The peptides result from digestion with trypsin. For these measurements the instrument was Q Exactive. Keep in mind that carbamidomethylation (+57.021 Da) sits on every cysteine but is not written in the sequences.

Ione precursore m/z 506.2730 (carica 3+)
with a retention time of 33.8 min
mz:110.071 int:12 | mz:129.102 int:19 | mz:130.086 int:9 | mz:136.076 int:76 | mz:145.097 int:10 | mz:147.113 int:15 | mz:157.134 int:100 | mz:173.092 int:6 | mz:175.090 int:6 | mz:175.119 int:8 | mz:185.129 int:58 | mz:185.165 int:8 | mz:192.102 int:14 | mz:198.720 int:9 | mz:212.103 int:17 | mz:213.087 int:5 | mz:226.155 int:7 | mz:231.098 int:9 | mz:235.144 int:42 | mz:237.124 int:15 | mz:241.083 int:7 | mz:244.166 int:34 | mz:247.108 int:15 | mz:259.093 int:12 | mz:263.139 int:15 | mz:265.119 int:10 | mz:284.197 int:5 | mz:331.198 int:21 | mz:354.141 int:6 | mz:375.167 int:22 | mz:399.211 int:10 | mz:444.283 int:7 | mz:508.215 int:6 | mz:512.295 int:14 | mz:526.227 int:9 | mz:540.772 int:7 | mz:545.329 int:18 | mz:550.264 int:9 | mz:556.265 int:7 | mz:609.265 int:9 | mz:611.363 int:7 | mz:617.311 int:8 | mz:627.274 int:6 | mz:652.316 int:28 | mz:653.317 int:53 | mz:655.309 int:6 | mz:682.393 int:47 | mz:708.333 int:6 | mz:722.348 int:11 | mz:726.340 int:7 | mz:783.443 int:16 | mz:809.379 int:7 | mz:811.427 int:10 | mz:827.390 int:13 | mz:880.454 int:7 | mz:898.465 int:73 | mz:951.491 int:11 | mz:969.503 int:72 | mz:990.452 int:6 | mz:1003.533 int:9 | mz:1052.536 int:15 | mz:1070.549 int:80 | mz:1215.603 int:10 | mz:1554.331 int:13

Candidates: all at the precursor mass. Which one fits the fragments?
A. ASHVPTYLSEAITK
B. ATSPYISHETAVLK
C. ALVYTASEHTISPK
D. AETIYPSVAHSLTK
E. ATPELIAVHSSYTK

Option C. b and y ions matched: 1 for A, 2 for B, 13 for C, 1 for D and 3 for E.

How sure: 99%
What each peak is: 147.113 y1, 244.166 y2, 331.198 y3, 444.283 y4, 545.329 y5, 682.393 y6, 811.427 y7, 898.465 y8, 969.503 y9, 1070.549 y10, 617.311 y11^2, 185.129 b2, 284.197 b3, 129.102 y1-H2O, 130.086 y1-NH3, 226.155 y2-H2O, 880.454 y8-H2O, 951.491 y9-H2O, 1052.536 y10-H2O, 1215.603 y11-H2O, 157.134 a2, 145.097 internal TA-CO, 173.092 internal TA, 235.144 internal VY-CO, 237.124 internal YT-CO, 247.108 internal YT-H2O, 263.139 internal VY, 265.119 internal YT, 354.141 internal SEH, 110.071 immonium H, 136.076 immonium Y
Looks chimeric with: MAQNAGYTAVISHR [z=3] - 175.119 y1, 399.211 y3, 512.295 y4, 611.363 y5, 783.443 y7, 1003.533 y9